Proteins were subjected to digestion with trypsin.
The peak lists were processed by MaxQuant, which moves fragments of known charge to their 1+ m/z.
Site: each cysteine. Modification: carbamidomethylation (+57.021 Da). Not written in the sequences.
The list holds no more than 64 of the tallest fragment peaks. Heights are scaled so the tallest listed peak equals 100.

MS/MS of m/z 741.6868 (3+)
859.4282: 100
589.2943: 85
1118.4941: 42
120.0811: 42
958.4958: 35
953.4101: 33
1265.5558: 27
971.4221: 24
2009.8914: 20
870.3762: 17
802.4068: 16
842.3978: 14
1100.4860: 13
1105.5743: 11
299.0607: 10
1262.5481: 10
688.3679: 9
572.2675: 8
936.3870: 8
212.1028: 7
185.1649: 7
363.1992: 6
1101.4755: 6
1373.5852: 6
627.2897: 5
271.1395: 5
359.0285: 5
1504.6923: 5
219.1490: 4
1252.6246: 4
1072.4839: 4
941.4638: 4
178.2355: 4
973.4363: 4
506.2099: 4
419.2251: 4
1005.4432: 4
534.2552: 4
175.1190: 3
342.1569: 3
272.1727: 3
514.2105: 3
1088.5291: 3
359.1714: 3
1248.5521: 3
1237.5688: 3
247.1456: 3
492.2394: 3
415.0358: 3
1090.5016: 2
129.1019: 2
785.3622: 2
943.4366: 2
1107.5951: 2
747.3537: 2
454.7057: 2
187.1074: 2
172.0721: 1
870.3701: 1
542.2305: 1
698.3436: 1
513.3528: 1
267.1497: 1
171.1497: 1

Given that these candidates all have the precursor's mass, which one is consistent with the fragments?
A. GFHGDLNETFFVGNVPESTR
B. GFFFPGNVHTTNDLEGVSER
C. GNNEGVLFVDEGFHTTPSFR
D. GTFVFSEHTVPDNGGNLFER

The answer is A, GFHGDLNETFFVGNVPESTR. Totals of matched b and y ions: 17 for A, 1 for B, 2 for C and 1 for D.

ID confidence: very high, 99%
Peak identities:
ion	m/z
y8	859.4282
y5	589.2943
b10	1118.4941
imm(F)	120.0811
y9	958.4958
b9-H2O	953.4101
b11	1265.5558
b9	971.4221
b8	870.3762
y7	802.4068
y8-NH3	842.3978
b10-H2O	1100.4860
y10	1105.5743
y6	688.3679
y5-NH3	572.2675
y3	363.1992
b10-NH3	1101.4755
b6	627.2897
internal VGN	271.1395
internal FV-CO	219.1490
y11	1252.6246
y1	175.1190
b3	342.1569
b5	514.2105
y10-NH3	1088.5291
a11	1237.5688
internal FV	247.1456
y4	492.2394
a10	1090.5016
internal GN	172.0721